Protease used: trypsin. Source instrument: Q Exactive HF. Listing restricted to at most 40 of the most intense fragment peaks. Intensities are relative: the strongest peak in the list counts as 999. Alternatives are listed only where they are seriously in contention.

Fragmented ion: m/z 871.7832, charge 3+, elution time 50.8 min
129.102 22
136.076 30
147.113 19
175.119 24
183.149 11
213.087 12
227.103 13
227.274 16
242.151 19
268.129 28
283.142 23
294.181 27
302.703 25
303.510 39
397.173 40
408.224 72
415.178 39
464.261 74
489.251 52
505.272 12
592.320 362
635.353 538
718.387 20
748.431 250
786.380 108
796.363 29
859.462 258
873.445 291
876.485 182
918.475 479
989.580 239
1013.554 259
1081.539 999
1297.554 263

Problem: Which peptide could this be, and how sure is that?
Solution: VVQHQPTQYPTSEEIQLGGINFK (confidence 99%)

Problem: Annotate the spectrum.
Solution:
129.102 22 y1-H2O
136.076 30 immonium Y
147.113 19 y1
175.119 24 ?
183.149 11 ?
213.087 12 ?
227.103 13 ?
227.274 16 ?
242.151 19 internal-IQ
268.129 28 ?
283.142 23 ?
294.181 27 y2
302.703 25 ?
303.510 39 ?
397.173 40 ?
408.224 72 y3
415.178 39 ?
464.261 74 b4
489.251 52 ?
505.272 12 ?
592.320 362 b5
635.353 538 y6
718.387 20 y13++
748.431 250 y7
786.380 108 ?
796.363 29 ?
859.462 258 y8-NH3
873.445 291 ?
876.485 182 y8
918.475 479 b8
989.580 239 y9
1013.554 259 ?
1081.539 999 b9
1297.554 263 ?

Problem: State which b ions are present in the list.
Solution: b4, b5, b8 and b9.

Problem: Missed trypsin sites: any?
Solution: None were missed.

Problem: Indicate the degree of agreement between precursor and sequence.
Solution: We calculate m/z 871.7818, so the error is +1.6 ppm.

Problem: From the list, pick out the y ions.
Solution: y1, y2, y3, y6, y7, y8, y9 and y13.